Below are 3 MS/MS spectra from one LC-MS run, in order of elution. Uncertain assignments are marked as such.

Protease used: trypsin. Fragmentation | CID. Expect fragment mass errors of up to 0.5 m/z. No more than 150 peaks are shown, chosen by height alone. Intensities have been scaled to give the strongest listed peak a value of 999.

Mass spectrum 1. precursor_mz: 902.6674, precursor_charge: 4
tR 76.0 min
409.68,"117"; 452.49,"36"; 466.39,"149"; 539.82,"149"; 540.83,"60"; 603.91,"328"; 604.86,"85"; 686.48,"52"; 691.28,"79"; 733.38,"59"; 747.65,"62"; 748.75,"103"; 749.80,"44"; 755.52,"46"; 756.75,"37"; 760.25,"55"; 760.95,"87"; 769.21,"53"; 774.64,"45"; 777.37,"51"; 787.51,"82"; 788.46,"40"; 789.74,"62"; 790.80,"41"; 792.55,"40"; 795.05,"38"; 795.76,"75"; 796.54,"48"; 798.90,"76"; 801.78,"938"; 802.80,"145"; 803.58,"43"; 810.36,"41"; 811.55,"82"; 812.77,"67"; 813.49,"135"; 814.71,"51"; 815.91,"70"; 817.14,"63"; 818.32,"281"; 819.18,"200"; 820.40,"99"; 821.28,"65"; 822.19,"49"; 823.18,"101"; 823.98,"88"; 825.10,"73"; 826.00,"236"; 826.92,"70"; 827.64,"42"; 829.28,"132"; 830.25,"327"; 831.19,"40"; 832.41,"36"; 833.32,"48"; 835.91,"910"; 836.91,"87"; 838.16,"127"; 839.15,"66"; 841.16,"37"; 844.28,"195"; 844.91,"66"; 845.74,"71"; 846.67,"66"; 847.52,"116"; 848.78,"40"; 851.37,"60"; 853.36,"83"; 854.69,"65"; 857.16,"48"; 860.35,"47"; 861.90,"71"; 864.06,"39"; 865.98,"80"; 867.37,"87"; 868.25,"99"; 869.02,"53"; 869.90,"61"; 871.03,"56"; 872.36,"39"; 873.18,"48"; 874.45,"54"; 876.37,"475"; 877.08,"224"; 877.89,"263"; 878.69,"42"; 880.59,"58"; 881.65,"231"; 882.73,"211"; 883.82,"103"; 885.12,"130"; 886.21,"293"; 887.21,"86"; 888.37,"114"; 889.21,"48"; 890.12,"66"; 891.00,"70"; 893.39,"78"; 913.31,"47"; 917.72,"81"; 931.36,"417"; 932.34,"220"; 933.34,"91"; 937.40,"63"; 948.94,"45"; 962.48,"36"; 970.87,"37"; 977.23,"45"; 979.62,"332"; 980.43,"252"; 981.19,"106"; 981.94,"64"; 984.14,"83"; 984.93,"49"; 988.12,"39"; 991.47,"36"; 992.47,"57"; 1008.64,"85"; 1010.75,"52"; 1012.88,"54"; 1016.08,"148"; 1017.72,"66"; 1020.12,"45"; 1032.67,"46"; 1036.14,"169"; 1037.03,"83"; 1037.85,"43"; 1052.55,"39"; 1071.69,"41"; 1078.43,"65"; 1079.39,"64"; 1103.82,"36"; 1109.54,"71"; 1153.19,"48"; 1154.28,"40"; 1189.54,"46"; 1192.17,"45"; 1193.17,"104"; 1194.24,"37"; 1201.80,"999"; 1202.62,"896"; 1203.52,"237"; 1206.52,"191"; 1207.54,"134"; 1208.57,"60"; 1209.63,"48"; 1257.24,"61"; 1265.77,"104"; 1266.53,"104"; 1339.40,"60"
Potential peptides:
1. (+57.02)-FRC(+57.02)PEALFQPSFLGM(+15.99)ESC(+57.02)GIHETTFNSIMK (uncertain, 45%)
2. FRC(+57.02)PE(+57.02)ALFQPSFLGM(+15.99)ESC(+57.02)GIHETTFNSIMK (outside chance, 10%)
3. (+57.02)-FRC(+57.02)PEALFQPSFLGMESC(+57.02)GIHETTFNSIM(+15.99)K (outside chance, 5%)
Same sequence; the site is what is uncertain.
Identified fragments for the first candidate:
ion	m/z
y(15)++	877.89
y(17)++	979.62
y(21)++	1201.80
y(21)+++	801.78
y(22)++	1265.77
y(22)+++	844.28
b(6)	818.32
b(6)++	409.68
b(7)	931.36
b(7)++	466.39
b(8)	1078.43
b(8)++	539.82
b(9)	1206.52
b(9)++	603.91
b(13)++	826.00
y(18)++ or b(17)++	1036.14
b(7) M+1	932.34

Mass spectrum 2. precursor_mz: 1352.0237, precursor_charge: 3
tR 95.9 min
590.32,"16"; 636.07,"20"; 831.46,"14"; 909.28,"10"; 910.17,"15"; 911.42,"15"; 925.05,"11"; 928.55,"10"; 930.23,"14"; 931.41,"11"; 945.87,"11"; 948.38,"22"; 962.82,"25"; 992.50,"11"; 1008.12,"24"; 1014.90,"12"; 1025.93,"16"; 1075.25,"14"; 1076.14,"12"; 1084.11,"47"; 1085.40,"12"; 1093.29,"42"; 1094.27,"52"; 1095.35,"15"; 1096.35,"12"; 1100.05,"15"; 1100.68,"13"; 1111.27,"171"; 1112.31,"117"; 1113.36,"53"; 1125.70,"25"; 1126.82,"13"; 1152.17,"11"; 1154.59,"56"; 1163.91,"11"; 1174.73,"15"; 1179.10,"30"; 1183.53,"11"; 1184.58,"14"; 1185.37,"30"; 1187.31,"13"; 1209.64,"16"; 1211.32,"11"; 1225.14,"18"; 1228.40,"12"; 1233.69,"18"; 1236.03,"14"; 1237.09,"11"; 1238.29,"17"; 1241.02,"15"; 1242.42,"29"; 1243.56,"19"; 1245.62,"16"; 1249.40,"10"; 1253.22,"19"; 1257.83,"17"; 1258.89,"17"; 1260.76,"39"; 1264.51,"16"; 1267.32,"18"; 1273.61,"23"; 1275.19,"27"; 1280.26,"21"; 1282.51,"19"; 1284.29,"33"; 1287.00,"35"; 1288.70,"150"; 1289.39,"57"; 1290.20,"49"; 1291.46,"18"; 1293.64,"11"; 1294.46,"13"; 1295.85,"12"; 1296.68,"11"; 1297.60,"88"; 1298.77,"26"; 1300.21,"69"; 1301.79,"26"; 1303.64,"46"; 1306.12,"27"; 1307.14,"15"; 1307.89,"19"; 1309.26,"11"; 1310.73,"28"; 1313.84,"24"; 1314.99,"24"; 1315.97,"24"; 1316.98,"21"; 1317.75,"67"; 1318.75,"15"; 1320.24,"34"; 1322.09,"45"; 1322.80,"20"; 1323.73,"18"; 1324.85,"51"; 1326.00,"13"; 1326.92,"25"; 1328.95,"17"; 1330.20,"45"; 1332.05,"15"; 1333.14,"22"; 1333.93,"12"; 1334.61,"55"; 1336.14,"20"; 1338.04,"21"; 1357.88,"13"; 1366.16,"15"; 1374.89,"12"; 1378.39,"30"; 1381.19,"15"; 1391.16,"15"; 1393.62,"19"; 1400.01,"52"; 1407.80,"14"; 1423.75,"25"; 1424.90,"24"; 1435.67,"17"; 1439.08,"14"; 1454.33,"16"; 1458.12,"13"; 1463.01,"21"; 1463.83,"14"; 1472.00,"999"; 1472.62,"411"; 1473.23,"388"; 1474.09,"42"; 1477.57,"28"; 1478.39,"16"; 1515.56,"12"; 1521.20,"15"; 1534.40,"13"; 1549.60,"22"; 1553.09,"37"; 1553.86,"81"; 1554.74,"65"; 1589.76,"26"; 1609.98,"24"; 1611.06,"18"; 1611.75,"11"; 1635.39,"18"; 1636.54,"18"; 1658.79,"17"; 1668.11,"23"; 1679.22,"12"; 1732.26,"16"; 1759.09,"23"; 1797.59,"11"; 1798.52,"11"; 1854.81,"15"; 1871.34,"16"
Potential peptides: unidentified

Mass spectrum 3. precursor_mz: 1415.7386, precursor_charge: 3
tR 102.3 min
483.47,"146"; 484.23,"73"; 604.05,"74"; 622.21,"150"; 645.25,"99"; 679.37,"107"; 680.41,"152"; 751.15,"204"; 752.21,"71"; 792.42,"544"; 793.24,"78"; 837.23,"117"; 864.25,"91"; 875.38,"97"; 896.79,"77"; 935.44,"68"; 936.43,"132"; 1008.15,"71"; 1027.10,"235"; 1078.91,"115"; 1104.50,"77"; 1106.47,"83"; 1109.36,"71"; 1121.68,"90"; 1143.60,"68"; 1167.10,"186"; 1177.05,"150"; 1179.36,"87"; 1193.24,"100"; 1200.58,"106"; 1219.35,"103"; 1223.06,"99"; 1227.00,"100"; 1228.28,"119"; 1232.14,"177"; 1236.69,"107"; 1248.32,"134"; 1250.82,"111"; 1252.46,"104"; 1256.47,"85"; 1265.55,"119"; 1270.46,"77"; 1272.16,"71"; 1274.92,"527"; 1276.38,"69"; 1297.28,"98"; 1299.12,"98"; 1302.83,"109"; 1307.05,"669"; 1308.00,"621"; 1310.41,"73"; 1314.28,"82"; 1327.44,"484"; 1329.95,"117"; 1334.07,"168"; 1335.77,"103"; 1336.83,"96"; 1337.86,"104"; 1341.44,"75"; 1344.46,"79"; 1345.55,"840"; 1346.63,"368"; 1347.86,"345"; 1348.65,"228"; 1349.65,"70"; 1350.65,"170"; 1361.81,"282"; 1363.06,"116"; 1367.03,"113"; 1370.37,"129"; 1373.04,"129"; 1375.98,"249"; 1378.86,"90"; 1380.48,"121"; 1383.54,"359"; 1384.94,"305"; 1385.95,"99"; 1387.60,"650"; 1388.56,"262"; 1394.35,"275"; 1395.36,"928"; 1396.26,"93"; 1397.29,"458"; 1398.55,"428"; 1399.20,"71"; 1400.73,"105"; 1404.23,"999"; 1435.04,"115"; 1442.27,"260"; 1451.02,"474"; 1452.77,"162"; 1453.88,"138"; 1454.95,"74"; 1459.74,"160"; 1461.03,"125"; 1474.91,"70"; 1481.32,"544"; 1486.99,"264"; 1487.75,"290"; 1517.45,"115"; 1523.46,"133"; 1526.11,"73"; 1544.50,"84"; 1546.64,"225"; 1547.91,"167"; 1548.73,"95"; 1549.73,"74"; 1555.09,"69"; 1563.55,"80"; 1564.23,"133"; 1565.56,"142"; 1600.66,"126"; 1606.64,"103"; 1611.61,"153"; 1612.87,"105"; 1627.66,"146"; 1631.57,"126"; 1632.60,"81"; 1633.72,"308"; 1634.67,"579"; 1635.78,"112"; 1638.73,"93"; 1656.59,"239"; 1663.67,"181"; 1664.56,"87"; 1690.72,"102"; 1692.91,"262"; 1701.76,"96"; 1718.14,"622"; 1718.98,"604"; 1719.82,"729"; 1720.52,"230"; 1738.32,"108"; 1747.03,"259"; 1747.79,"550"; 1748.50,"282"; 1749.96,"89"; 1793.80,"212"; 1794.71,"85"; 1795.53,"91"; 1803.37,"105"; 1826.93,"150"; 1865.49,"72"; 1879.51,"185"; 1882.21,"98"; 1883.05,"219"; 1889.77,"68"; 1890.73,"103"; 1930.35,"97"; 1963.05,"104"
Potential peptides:
1. (+57.02)-AVAALLTIPEAEKSPLMSEFQSQISSNPELAAIFESIQK (uncertain, 40%)
Identified fragments:
ion	m/z
y(8)	935.44
y(12)	1345.55
y(13)	1459.74
y(14)	1546.64
y(15)	1633.72
y(16)	1747.03
y(31)++	1718.14
y(34)++	1882.21
b(5)	483.47
b(12)	1236.69
b(20)++	1078.91
b(24)++	1307.05
b(27)++	1451.02
b(33)++	1747.79
b(7)-H2O	679.37
b(8)-H2O	792.42
b(26)-H2O++	1384.94
b(8)-H2O M+1	793.24
y(12) M+1	1346.63